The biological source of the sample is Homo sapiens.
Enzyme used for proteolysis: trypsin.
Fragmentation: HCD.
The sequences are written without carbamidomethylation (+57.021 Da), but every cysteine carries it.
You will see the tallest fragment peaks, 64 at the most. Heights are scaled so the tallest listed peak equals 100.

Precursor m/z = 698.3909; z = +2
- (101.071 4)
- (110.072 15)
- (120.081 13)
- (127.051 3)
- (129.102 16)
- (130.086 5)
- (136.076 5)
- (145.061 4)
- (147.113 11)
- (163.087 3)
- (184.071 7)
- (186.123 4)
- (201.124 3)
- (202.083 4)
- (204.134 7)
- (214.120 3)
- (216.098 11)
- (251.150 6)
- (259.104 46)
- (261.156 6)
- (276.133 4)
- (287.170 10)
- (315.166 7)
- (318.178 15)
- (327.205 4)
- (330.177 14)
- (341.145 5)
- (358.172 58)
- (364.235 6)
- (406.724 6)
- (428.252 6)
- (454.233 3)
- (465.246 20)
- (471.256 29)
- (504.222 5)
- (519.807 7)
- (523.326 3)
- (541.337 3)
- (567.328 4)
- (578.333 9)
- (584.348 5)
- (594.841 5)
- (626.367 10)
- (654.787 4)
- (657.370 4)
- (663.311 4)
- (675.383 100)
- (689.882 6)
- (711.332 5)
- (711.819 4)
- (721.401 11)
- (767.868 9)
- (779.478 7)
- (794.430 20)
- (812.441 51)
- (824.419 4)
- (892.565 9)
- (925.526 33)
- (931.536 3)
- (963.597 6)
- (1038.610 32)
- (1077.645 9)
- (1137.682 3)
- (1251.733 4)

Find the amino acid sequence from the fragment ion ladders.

The precursor appears at m/z 698.3909 with charge 2+; its neutral mass is 1394.767 Da.

y series, reading in from the C-terminus, initial value water plus a proton (19.018):
y1 147.113: +128.095 = K
y2 204.134: +57.021 = G
y3 261.156: +57.022 = G
y4 318.178: +57.022 = G
y5 465.246: +147.068 = F
y6 578.333: +113.087 = L/I
y7 675.383: +97.050 = P
y8 812.441: +137.058 = H
y9 925.526: +113.085 = L/I
y10 1038.610: +113.084 = L/I
y11 1137.682: +99.072 = V
y(n) 1251.733: +114.051 = a gap consistent with N, or G + G
Going from the last y ion to the whole peptide (MH+): 144.04 = maybe G + S; order not shown

b ladder from the N-terminus, baseline proton = 1.007:
b(n) 145.061: +144.054 = maybe G + S; order not shown
b(n) 202.083: +57.022 = G
b(n) 259.104: +57.021 = G
b(n) 358.172: +99.068 = V
b(n) 471.256: +113.084 = L/I
b(n) 721.401: +250.145 = maybe H + L/I; order not shown
b(n) 931.536: +210.135 = maybe L/I + P; order not shown

Partial sequence: [144.054]GGVLLHPLFGGGK. L stands for leucine or isoleucine, which have the same mass.

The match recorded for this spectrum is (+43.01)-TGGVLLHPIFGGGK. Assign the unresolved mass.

- (+43.01)-T: calculated 144.053, observed 144.054
The whole peptide comes to 1394.767 Da, against 1394.767 measured.

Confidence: high
Peak assignments:
m/z 110.072: immonium H
m/z 120.081: immonium F
m/z 129.102: y1-H2O
m/z 130.086: y1-NH3
m/z 145.061: b1
m/z 147.113: y1
m/z 184.071: b2-H2O
m/z 186.123: y2-H2O
m/z 202.083: b2
m/z 204.134: y2
m/z 214.120: internal GGV
m/z 251.150: internal LH
m/z 259.104: b3
m/z 261.156: y3
m/z 318.178: y4
m/z 327.205: internal GGVL
m/z 330.177: a4
m/z 358.172: b4
m/z 364.235: internal LLH
m/z 406.724: y8²⁺
m/z 465.246: y5
m/z 471.256: b5
m/z 519.807: y10²⁺
m/z 578.333: y6
m/z 626.367: y13²⁺
m/z 675.383: y7
m/z 689.882: parent-NH3²⁺
m/z 721.401: b7
m/z 812.441: y8
m/z 925.526: y9
m/z 931.536: b9
m/z 1038.610: y10
m/z 1137.682: y11
m/z 1251.733: y13